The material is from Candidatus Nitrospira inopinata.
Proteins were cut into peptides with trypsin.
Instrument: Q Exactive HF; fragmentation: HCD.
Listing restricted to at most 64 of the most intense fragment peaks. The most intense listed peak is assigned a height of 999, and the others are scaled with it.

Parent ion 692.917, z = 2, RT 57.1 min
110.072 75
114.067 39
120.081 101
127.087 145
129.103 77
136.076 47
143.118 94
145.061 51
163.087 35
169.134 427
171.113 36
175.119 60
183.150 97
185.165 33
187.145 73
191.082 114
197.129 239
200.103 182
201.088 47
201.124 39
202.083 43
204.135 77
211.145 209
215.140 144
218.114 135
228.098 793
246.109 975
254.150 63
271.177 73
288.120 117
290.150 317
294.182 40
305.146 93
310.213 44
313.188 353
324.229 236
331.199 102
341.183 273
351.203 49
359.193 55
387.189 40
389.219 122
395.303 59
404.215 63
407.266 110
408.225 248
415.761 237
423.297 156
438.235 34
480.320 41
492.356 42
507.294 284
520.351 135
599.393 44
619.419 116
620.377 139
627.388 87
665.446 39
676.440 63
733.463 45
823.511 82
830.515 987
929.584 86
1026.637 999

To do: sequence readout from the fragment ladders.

Given a precursor m/z of 692.917 and a charge of 2+, the neutral mass equals 1383.819 Da.

Series: y; read from: C-terminus; start: water plus a proton (19.018):
y2 204.135: +185.117 = a gap, perhaps G + K
y3 351.203: +147.068 = F
y4 408.225: +57.022 = G
y5 507.294: +99.069 = V
y6 620.377: +113.083 = L/I
y7 733.463: +113.086 = L/I
y8 830.515: +97.052 = P
y9 929.584: +99.069 = V
y10 1026.637: +97.053 = P
Subtracting the last y ion from MH+: 358.19 = residues not identified by this step

b ladder from the N-terminus, baseline proton = 1.007:
b2 145.061: +144.054 = a gap, perhaps G + S
b3 246.109: +101.048 = T
b4 359.193: +113.084 = L/I

From these steps alone: <gap 144.054>TLPVPLLVGF<gap 185.117>. L is written for L/I.

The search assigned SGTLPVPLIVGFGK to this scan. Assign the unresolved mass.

SG weighs 144.053, for the gap of 144.054.
GK weighs 185.116, for the gap of 185.117.
Calculated mass 1383.813 Da; observed 1383.819 Da.

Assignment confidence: 99%
Assignments: 204.135 y2 | 351.203 y3 | 408.225 y4 | 507.294 y5 | 620.377 y6 | 733.463 y7 | 830.515 y8 | 415.761 y8^2+ | 929.584 y9 | 1026.637 y10 | 145.061 b2 | 246.109 b3 | 359.193 b4 | 129.103 y1-H2O | 228.098 b3-H2O | 341.183 b4-H2O | 438.235 b5-H2O | 218.114 a3 | 331.199 a4 | 169.134 int(PV-CO) | 183.150 int(LP-CO) | 187.145 int(TL-CO) | 197.129 int(PV) | 211.145 int(LP) | 215.140 int(TL) | 294.182 int(PVP) | 310.213 int(LPV) | 324.229 int(PLI) | 407.266 int(LPVP) | 423.297 int(VPLI) | 480.320 int(PLIVG) | 520.351 int(PVPLI) | 619.419 int(PVPLIV) | 627.388 int(PLIVGF) | 120.081 imm F